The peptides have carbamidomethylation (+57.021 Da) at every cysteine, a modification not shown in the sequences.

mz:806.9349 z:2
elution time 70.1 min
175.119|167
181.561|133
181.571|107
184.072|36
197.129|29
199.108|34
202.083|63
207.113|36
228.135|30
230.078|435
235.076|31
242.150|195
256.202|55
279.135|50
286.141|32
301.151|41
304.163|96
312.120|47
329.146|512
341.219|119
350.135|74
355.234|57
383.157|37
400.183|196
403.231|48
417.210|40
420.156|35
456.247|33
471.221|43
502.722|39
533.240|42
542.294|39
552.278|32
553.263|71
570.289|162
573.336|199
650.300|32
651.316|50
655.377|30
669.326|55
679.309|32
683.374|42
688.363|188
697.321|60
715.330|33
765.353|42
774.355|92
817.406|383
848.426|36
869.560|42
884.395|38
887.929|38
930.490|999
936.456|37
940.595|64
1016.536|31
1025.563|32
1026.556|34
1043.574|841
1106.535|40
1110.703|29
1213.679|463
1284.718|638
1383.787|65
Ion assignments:
y1	175.12
y2	304.16
y3	403.23
y4	573.34
y5	688.36
y6	817.41
y7	930.49
y8	1043.57
y9	1213.68
y10	1284.72
y11	1383.79
b2	230.08
b3	329.15
b4	400.18
b5	570.29
b6	683.37
y8-H2O	1025.56
y8-NH3	1026.56
b3-NH3	312.12
b4-NH3	383.16
b5-H2O	552.28
b5-NH3	553.26
a2	202.08
a3	301.15
a5	542.29
a6	655.38
int. AK[+42.0106]	242.15
int. DK[+42.0106]	286.14
int. VAK[+42.0106]	341.22
int. AK[+42.0106]I	355.23
int. DVAK[+42.0106]	456.25
Suggested sequence: NDVAK[+42.0106]ILEDK[+42.0106]VER (confidence 90%)
Theoretical neutral mass: 1611.8468 Da | Bond coverage: 11 of 12 | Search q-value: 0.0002 | Protein match: Trehalose synthase complex regulatory subunit TSL1 (TSL1, P38427) | Protein's organism: Saccharomyces cerevisiae

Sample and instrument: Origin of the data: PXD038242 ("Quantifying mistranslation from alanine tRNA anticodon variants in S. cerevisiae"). Organism: Saccharomyces cerevisiae. Recorded for this sample: material: cells; medium: medium lacking leucine and uracil. enzyme=trypsin. Acquisition details: instrument Orbitrap Eclipse, fragmentation HCD.